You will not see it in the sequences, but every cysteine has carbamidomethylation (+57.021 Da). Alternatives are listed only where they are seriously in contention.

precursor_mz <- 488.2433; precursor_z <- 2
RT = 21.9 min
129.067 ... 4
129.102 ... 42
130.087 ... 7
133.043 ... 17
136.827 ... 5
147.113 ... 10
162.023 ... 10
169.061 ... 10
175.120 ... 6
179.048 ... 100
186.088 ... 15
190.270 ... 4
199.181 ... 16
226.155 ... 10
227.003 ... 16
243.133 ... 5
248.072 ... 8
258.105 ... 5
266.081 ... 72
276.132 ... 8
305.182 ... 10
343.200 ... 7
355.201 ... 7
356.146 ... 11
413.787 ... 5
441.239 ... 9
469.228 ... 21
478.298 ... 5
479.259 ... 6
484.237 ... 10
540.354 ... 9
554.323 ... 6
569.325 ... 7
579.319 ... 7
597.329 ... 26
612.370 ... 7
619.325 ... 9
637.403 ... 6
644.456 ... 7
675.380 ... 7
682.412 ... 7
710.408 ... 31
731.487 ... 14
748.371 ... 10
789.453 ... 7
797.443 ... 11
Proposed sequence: KPEELISC - 0.50 / KPEELLSC - 0.50
Leucine and isoleucine cannot be told apart here.
Neutral mass: 974.472 Da
Ions assigned (first sequence):
129.067 ... 4 "?"
129.102 ... 42 "?"
130.087 ... 7 "?"
133.043 ... 17 "imm C(cam)"
136.827 ... 5 "?"
147.113 ... 10 "?"
162.023 ... 10 "?"
169.061 ... 10 "?"
175.120 ... 6 "?"
179.048 ... 100 "y1"
186.088 ... 15 "?"
190.270 ... 4 "?"
199.181 ... 16 "?"
226.155 ... 10 "b2"
227.003 ... 16 "?"
243.133 ... 5 "int. EL"
248.072 ... 8 "y2-H2O"
258.105 ... 5 "?"
266.081 ... 72 "y2"
276.132 ... 8 "?"
305.182 ... 10 "?"
343.200 ... 7 "?"
355.201 ... 7 "b3"
356.146 ... 11 "int. PEE"
413.787 ... 5 "?"
441.239 ... 9 "?"
469.228 ... 21 "int. PEEL"
478.298 ... 5 "?"
479.259 ... 6 "?"
484.237 ... 10 "b4"
540.354 ... 9 "?"
554.323 ... 6 "?"
569.325 ... 7 "?"
579.319 ... 7 "b5-H2O"
597.329 ... 26 "b5"
612.370 ... 7 "?"
619.325 ... 9 "?"
637.403 ... 6 "?"
644.456 ... 7 "?"
675.380 ... 7 "?"
682.412 ... 7 "a6"
710.408 ... 31 "b6"
731.487 ... 14 "?"
748.371 ... 10 "?"
789.453 ... 7 "?"
797.443 ... 11 "b7"

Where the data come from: Organism: Homo sapiens. Enzyme used for proteolysis: trypsin. Fragment spectra were generated by HCD and measured on Orbitrap Exploris 480.